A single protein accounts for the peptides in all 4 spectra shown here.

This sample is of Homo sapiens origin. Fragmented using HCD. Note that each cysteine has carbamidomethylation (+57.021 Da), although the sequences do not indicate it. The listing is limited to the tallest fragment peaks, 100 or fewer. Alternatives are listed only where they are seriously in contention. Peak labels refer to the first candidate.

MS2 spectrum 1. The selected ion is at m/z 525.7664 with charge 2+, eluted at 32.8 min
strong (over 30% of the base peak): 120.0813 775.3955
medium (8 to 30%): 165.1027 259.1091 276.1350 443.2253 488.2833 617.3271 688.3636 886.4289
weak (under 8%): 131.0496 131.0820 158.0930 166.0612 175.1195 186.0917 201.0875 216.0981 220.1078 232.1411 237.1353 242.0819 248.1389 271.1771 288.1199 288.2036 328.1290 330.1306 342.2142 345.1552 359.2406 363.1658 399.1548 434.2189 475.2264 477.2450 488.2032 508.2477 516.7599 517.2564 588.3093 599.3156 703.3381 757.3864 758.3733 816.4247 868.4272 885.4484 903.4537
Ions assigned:
- 175.1195: y1
- 288.2036: y2
- 359.2406: y3
- 488.2833: y4
- 617.3271: y5
- 688.3636: y6
- 775.3955: y7
- 903.4537: y8
- 276.1350: b2
- 363.1658: b3
- 158.0930: y1-NH3
- 271.1771: y2-NH3
- 342.2142: y3-NH3
- 599.3156: y5-H2O
- 757.3864: y7-H2O
- 758.3733: y7-NH3
- 885.4484: y8-H2O
- 886.4289: y8-NH3
- 443.2253: y8-H2O++
- 259.1091: b2-NH3
- 345.1552: b3-H2O
- 248.1389: a2
- 516.7599: precursor-H2O++
- 517.2564: precursor-NH3++
- 201.0875: int(AE)
- 216.0981: int(QS)
- 288.1199: int(SAE)
- 330.1306: int(AEE)
- 120.0813: F immonium
Proposed sequence: FQSAEEALR, very high, 99%

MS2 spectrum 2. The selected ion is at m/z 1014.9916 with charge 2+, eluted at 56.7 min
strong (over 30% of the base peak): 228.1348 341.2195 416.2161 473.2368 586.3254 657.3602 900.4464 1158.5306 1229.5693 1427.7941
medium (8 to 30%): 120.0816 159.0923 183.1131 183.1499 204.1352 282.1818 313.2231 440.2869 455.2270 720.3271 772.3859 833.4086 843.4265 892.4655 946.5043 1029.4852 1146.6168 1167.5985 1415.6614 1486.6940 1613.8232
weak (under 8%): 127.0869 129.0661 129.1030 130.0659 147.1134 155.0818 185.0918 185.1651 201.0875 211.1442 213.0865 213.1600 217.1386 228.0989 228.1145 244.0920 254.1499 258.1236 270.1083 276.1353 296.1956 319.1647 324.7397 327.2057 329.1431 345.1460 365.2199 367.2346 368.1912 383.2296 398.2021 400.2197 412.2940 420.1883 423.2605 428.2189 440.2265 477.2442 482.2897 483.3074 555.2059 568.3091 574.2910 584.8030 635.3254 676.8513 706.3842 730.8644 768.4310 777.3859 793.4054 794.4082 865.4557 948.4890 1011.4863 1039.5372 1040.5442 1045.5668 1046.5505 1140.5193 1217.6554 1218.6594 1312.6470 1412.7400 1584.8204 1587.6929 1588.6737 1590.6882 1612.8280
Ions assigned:
- 147.1134: y1
- 204.1352: y2
- 319.1647: y3
- 416.2161: y4
- 473.2368: y5
- 586.3254: y6
- 657.3602: y7
- 772.3859: y8
- 843.4265: y9
- 900.4464: y10
- 1029.4852: y11
- 1158.5306: y12
- 1229.5693: y13
- 1415.6614: y14
- 1486.6940: y15
- 129.1030: y1-H2O
- 398.2021: y4-H2O
- 455.2270: y5-H2O
- 568.3091: y6-H2O
- 1011.4863: y11-H2O
- 1140.5193: y12-H2O
- 127.0869: int(GP-CO)
- 129.0661: int(GA)
- 155.0818: int(GP)
- 185.0918: int(PD-CO)
- 185.1651: int(VL-CO)
- 201.0875: int(AE)
- 213.0865: int(PD)
- 213.1600: int(VL)
- 244.0920: int(GAD)
- 258.1236: int(AW)
- 270.1083: int(GPD)
- 159.0923: W immonium
Proposed sequence: AVLVCAWAEEGADALGPDGK, very high, 99%

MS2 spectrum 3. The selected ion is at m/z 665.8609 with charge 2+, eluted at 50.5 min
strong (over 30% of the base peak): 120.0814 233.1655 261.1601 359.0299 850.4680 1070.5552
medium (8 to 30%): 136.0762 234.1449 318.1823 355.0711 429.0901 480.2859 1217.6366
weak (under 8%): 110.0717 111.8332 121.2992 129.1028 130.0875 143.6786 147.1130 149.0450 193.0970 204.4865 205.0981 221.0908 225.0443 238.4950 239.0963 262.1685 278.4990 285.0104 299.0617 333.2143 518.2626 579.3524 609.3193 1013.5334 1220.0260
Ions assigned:
- 147.1130: y1
- 234.1449: y2
- 333.2143: y3
- 480.2859: y4
- 579.3524: y5
- 850.4680: y8
- 1013.5334: y9
- 1070.5552: y10
- 1217.6366: y11
- 609.3193: y11++
- 261.1601: b2
- 318.1823: b3
- 129.1028: y1-H2O
- 130.0875: y1-NH3
- 233.1655: a2
- 193.0970: int(GY-CO)
- 205.0981: int(FG)
- 221.0908: int(GY)
- 120.0814: F immonium
- 136.0762: Y immonium
Proposed sequence: LFGYGDVVFVSK, very high, 99%

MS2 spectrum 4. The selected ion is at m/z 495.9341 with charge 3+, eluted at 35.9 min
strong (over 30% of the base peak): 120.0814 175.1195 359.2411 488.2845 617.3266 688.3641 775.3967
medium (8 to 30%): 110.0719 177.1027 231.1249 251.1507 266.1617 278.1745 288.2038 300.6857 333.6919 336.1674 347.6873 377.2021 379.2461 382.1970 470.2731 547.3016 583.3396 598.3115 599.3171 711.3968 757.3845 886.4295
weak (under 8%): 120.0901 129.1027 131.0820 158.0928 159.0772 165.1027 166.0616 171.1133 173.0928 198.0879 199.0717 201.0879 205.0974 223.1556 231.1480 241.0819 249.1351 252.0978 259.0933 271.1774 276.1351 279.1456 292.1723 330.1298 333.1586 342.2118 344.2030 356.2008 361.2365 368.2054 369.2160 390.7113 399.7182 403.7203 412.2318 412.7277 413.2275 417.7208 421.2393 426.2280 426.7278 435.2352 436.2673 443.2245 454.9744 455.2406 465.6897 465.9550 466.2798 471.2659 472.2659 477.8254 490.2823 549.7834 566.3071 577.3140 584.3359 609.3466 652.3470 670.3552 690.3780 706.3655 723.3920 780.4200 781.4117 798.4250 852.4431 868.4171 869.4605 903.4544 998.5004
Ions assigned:
- 175.1195: y1
- 288.2038: y2
- 359.2411: y3
- 488.2845: y4
- 617.3266: y5
- 688.3641: y6
- 775.3967: y7
- 903.4544: y8
- 266.1617: b2
- 379.2461: b3
- 436.2673: b4
- 583.3396: b5
- 292.1723: b5++
- 711.3968: b6
- 356.2008: b6++
- 798.4250: b7
- 399.7182: b7++
- 869.4605: b8
- 435.2352: b8++
- 998.5004: b9
- 158.0928: y1-NH3
- 271.1774: y2-NH3
- 342.2118: y3-NH3
- 470.2731: y4-H2O
- 599.3171: y5-H2O
- 670.3552: y6-H2O
- 757.3845: y7-H2O
- 886.4295: y8-NH3
- 443.2245: y8-H2O++
- 249.1351: b2-NH3
- 361.2365: b3-H2O
- 566.3071: b5-NH3
- 347.6873: b6-NH3++
- 780.4200: b7-H2O
- 390.7113: b7-H2O++
- 852.4431: b8-NH3
- 426.2280: b8-H2O++
- 131.0820: int(SA-CO)
- 159.0772: int(SA)
- 171.1133: int(LG)
- 173.0928: int(AE-CO)
- 177.1027: int(GF-CO)
- 201.0879: int(AE)
- 205.0974: int(GF)
- 223.1556: int(HL-CO)
- 241.0819: int(EE-H2O)
- 251.1507: int(HL)
- 259.0933: int(EE)
- 276.1351: int(FQ)
- 330.1298: int(AEE)
- 333.1586: int(GFQ)
- 455.2406: int(HLGF)
- 110.0719: H immonium
- 120.0814: F immonium
Proposed sequence: KHLGFQSAEEALR, very high, 99%

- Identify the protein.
  Ketohexokinase (KHK, P50053).

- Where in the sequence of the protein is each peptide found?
  LFGYGDVVFVSK (182-193), KHLGFQSAEEALR (197-209), FQSAEEALR (201-209), AVLVCAWAEEGADALGPDGK (219-238).

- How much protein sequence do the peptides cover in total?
  45 of 298 residues (15%).